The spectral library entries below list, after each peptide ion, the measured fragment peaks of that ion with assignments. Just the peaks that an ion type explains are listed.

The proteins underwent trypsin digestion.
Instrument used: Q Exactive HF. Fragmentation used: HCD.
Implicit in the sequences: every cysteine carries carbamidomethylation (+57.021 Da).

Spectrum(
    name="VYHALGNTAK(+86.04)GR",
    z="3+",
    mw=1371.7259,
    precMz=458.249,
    Mz=[175.12,223.64,232.14,235.14,263.14,372.17,400.20,419.71,428.26,446.27,471.23,517.31,546.80,547.30,584.32,618.36,641.34,755.38,838.42,856.42],
    y=[12,5,30,17,5,4,17,4,10,100,13,46,5,6,9,12,5,13,9,6],
    ann=["y1","y3++","y2","a2","b2","int(YHA)","b3","b8-H2O++","y3-H2O","y3","b4","y4","y10-H2O++","y10-NH3++","b5","y5","b6","b7","b8-H2O","b8"]
)
Estimated probability: 90%

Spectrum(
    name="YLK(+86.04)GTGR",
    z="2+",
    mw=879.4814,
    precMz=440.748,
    Mz=[158.09,175.12,249.16,277.15,302.67,359.21,390.21,491.29,586.33,604.34,699.41,717.42],
    y=[5,19,57,8,11,6,61,5,8,100,4,17],
    ann=["y1-NH3","y1","a2","b2","y5++","y6++","y4","b3","y5-H2O","y5","y6-H2O","y6"]
)
Estimated probability: 90%